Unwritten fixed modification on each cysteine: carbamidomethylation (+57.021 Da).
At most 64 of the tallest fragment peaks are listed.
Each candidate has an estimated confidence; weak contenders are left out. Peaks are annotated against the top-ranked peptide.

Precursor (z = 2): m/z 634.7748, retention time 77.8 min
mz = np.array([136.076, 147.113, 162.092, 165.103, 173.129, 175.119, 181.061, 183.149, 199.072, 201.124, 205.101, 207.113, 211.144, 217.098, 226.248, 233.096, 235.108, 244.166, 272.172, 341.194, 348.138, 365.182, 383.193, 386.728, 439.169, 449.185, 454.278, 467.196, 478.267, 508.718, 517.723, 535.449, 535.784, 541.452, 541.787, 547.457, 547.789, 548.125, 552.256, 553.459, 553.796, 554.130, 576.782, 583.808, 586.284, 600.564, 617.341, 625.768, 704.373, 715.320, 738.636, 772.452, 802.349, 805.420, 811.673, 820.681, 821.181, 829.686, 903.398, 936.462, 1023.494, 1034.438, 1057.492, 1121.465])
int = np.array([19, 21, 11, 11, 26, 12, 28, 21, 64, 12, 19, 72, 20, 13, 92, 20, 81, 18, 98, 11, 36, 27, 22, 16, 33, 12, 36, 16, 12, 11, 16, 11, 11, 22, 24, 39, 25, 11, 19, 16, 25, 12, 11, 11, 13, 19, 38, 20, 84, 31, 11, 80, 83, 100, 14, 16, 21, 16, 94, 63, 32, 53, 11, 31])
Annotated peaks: 175.119 = y1 +R | 272.172 = y2 +P | 439.169 = y3 +S[+79.9663] | 552.256 = y4 +I | 715.320 = y5 +Y | 802.349 = y6 +S | 903.398 = y7 +T | 1034.438 = y8 +M | 517.723 = y8 2+ | 1121.465 = y9 +S | 235.108 = b2 +FS | 467.196 = b4 +MT | 341.194 = y3-H3PO4 | 454.278 = y4-H3PO4 | 617.341 = y5-H3PO4 | 704.373 = y6-H3PO4 | 805.420 = y7-H3PO4 | 936.462 = y8-H3PO4 | 508.718 = y8-H2O 2+ | 1023.494 = y9-H3PO4 | 217.098 = b2-H2O | 348.138 = b3-H2O | 449.185 = b4-H2O | 207.113 = a2 | 625.768 = p-H2O 2+ | 205.101 = int(MT-CO) | 233.096 = int(MT) | 136.076 = imm(Y)
Proposed sequence: FSMTSYIS[+79.9663]PR [very high]
Intensity explained: 59% | From protein: (thale cress) hypothetical protein (At1g16520, A0A178W1A5) | Location: 184-193 | Species: Arabidopsis thaliana | Residues whose order the peaks leave open: none

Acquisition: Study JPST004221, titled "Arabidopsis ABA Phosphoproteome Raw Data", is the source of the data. Sample source (organism): Arabidopsis thaliana. Experimental condition: strain: Col-0; genotype: wild type; material: shoot; treatment: abscisic acid (ABA); dose: 50 µM; time: 90 min; extract: phosphopeptide enrichment (HAMMOC). Digested with trypsin. Instrument: Q Exactive (fragmentation by HCD).